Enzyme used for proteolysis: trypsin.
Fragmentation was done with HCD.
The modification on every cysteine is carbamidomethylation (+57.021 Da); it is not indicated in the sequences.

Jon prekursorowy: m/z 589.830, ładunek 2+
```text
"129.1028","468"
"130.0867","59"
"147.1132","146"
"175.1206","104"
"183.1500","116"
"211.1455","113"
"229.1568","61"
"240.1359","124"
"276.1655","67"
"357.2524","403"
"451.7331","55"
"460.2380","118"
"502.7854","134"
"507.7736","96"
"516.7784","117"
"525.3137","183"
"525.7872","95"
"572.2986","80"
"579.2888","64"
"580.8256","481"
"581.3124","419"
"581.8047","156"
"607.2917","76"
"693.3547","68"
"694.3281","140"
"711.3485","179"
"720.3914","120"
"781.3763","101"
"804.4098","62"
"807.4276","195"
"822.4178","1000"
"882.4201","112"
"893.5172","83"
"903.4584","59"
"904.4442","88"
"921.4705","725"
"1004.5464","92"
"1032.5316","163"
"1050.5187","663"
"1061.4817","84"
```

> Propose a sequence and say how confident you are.
ERYSASKPLK - 0.99

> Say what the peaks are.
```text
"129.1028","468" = y(1)-H2O
"130.0867","59" = y(1)-NH3
"147.1132","146" = y(1)
"175.1206","104" = n/a
"183.1500","116" = int. PL-CO
"211.1455","113" = int. PL
"229.1568","61" = n/a
"240.1359","124" = n/a
"276.1655","67" = n/a
"357.2524","403" = y(3)
"451.7331","55" = b(8)-NH3++
"460.2380","118" = b(8)++
"502.7854","134" = n/a
"507.7736","96" = b(9)-H2O++
"516.7784","117" = b(9)++
"525.3137","183" = y(9)++
"525.7872","95" = n/a
"572.2986","80" = n/a
"579.2888","64" = n/a
"580.8256","481" = precursor-H2O++
"581.3124","419" = precursor-NH3++
"581.8047","156" = n/a
"607.2917","76" = b(5)
"693.3547","68" = n/a
"694.3281","140" = b(6)
"711.3485","179" = n/a
"720.3914","120" = n/a
"781.3763","101" = n/a
"804.4098","62" = b(7)-H2O
"807.4276","195" = n/a
"822.4178","1000" = b(7)
"882.4201","112" = n/a
"893.5172","83" = y(8)
"903.4584","59" = n/a
"904.4442","88" = n/a
"921.4705","725" = n/a
"1004.5464","92" = n/a
"1032.5316","163" = b(9)
"1050.5187","663" = n/a
"1061.4817","84" = n/a
```

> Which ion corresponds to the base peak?
Identity of m/z 822.4178: b(7) - the first 7 residues (ERYSASK), charge 1+.

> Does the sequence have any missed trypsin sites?
1 in total, after R2.